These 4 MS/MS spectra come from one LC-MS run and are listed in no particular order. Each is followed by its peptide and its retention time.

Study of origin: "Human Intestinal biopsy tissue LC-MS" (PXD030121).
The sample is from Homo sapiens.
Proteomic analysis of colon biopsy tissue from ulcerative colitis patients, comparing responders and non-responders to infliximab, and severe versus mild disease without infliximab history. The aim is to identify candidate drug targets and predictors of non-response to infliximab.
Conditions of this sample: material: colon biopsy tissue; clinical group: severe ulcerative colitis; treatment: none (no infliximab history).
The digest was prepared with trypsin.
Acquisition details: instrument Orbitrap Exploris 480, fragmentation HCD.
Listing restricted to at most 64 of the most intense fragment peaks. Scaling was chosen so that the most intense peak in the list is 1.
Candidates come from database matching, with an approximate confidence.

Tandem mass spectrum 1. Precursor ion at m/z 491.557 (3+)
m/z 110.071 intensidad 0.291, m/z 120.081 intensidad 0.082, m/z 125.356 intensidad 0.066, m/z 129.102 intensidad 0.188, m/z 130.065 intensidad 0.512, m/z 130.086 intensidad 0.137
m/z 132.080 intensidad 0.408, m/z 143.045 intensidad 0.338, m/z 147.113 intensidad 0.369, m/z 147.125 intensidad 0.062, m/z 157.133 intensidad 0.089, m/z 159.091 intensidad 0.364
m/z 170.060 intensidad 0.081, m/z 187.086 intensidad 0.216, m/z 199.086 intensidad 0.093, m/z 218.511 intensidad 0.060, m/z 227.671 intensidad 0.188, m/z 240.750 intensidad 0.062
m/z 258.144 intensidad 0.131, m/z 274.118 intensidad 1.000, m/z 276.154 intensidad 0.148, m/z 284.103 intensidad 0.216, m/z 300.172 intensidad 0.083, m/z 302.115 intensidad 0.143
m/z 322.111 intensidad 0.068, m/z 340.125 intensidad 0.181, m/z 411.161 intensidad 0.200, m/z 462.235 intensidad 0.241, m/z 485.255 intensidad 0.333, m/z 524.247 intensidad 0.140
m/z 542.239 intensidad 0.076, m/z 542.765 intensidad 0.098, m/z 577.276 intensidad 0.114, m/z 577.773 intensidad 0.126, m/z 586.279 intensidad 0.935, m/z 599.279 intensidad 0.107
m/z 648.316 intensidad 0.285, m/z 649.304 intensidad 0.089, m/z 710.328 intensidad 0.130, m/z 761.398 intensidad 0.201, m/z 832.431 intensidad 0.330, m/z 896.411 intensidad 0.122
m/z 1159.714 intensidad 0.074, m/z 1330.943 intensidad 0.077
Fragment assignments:
147.11  y1 +K
276.15  y2 +E
462.24  y3 +W
648.32  y4 +W
761.40  y5 +L
832.43  y6 +A
485.26  y7^2+ +H
542.77  y8^2+ +D
586.28  y9^2+ +S
302.12  b2 +DW
129.10  y1-H2O
130.09  y1-NH3
258.14  y2-H2O
577.28  y9-H2O^2+
577.77  y9-NH3^2+
284.10  b2-H2O
274.12  a2
300.17  int. LW
340.13  int. SDH
411.16  int. SDHA
110.07  immonium H
159.09  immonium W
Suggested sequence: DWSDHALWWEK
Confidence in the match: firm, 99%
RT (min): 62.1

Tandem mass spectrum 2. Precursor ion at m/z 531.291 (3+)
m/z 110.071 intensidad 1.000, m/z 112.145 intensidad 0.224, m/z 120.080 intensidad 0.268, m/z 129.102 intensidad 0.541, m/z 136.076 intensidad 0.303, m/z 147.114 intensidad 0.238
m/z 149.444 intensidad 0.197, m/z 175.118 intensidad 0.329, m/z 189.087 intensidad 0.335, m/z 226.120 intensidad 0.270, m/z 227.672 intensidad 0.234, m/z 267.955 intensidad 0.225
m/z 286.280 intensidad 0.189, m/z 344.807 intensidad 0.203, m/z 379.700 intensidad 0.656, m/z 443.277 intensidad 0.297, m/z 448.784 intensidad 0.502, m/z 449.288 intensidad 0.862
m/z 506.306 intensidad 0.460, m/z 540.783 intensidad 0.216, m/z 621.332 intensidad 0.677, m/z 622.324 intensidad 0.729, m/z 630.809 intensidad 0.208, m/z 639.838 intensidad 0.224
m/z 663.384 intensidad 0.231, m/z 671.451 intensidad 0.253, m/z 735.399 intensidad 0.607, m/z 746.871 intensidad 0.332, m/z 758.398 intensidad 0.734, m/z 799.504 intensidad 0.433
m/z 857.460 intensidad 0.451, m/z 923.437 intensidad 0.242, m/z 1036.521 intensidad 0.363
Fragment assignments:
175.12  y1 +R
506.31  y4 +FAL
621.33  y5 +D
758.40  y6 +H
379.70  y6^2+
857.46  y7 +V
663.38  y11^2+
622.32  b5
735.40  b6 +L
110.07  immonium H
120.08  immonium F
Suggested sequence: HEELILVHDFALR
Confidence in the match: firm, 99%
RT (min): 58.9

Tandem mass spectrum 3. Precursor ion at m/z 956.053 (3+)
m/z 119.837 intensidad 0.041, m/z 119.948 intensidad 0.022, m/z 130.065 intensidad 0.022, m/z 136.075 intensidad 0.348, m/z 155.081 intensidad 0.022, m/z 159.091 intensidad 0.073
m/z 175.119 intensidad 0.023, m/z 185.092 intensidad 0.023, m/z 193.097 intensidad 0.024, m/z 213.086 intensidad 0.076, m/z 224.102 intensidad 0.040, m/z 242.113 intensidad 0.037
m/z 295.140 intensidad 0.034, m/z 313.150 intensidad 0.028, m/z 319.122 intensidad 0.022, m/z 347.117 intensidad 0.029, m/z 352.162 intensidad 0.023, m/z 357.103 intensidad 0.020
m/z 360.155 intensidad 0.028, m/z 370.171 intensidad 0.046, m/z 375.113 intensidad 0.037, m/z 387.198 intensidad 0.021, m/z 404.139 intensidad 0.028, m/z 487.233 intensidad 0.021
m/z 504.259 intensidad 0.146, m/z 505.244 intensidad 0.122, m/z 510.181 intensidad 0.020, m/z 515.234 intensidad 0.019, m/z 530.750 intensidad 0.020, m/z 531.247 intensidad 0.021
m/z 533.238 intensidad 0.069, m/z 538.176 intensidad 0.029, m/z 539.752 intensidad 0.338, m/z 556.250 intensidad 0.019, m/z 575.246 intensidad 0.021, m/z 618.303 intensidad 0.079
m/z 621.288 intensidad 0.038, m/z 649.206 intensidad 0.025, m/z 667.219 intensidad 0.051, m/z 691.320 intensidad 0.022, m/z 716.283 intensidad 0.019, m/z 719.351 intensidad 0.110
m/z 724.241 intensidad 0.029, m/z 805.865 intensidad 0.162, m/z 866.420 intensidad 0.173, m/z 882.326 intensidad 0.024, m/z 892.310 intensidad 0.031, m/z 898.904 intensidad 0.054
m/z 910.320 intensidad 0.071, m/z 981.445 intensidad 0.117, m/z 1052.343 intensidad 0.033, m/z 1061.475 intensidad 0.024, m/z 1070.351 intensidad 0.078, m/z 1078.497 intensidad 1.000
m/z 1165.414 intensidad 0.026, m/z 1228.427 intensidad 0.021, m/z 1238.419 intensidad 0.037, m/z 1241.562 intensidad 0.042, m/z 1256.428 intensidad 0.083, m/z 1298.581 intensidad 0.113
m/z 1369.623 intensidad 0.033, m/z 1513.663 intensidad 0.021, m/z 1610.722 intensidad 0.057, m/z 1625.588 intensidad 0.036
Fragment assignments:
175.12  y1 +R
504.26  y4 +PTM
618.30  y5 +N
719.35  y6 +T
866.42  y7 +F
981.45  y8 +D
1078.50  y9 +P
539.75  y9^2+
1241.56  y10 +Y
621.29  y10^2+
1298.58  y11 +G
1369.62  y12 +A
1513.66  y14 +GS
1610.72  y15 +P
805.87  y15^2+
898.90  y16^2+ +W
375.11  b4
538.18  b5 +Y
667.22  b6 +E
724.24  b7 +G
910.32  b8 +W
1070.35  b9 +C(+57.02)
1256.43  b10 +W
1625.59  b15
487.23  y4-NH3
1061.48  y9-NH3
530.75  y9-H2O^2+
357.10  b4-H2O
649.21  b6-H2O
892.31  b8-H2O
1052.34  b9-H2O
1238.42  b10-H2O
347.12  a4
510.18  a5
882.33  a8
1228.43  a10
155.08  int. PG
185.09  int. PD-CO
213.09  int. PD
224.10  int. PGS-H2O
242.11  int. PGS
295.14  int. TNP-H2O
313.15  int. TNP
360.16  int. PDF
370.17  int. PGSAG
404.14  int. GWC(+57.02)
533.24  int. PGSAGY
575.25  int. PDFTN
136.08  immonium Y
159.09  immonium W
531.25  y9-H2O^2+ M+1
Suggested sequence: DGSDYEGWC(+57.02)WPGSAGYPDFTNPTMR
Confidence in the match: firm, 99%
RT (min): 78.3

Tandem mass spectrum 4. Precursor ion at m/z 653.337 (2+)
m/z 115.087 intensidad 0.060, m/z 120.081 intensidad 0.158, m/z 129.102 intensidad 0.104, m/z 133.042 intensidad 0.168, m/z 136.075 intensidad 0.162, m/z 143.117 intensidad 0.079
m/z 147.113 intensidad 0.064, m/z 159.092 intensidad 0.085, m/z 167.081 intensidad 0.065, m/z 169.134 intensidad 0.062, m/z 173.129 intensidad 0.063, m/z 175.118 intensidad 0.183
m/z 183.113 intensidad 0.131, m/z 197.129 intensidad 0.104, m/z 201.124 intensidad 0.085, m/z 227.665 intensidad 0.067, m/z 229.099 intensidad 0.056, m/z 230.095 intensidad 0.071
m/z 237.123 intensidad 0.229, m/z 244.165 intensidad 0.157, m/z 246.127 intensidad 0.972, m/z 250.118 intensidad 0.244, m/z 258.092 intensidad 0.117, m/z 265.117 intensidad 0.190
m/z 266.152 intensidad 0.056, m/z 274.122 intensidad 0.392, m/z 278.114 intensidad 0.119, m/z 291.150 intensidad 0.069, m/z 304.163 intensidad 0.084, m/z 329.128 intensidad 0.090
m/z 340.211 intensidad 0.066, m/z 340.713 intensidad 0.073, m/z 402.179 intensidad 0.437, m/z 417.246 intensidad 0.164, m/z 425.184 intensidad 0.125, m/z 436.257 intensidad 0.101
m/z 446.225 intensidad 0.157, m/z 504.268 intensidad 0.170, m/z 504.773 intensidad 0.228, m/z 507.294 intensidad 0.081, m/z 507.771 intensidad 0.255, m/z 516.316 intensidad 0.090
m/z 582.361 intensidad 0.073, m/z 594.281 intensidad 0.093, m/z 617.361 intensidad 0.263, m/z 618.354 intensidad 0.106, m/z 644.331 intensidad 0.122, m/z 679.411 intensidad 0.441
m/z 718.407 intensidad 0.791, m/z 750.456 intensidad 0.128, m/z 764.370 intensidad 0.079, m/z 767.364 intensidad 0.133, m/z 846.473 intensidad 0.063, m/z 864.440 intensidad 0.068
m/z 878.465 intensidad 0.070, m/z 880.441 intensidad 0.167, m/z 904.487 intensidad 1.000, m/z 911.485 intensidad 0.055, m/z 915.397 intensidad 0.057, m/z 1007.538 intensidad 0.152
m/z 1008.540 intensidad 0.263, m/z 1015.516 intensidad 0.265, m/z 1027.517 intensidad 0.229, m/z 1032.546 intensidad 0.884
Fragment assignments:
175.12  y1 +R
304.16  y2 +E
417.25  y3 +I
516.32  y4 +V
617.36  y5 +T
718.41  y6 +T
904.49  y7 +W
1032.55  y8 +Q
274.12  b2 +C(+57.02)L
402.18  b3 +Q
1015.52  y8-NH3
507.77  y8-H2O^2+
133.04  a1
246.13  a2
644.33  precursor-H2O^2+
173.13  int. TV-CO
183.11  int. TV-H2O
201.12  int. TV
159.09  immonium W
Suggested sequence: C(+57.02)LQWTTVIER
Confidence in the match: firm, 99%
RT (min): 57.1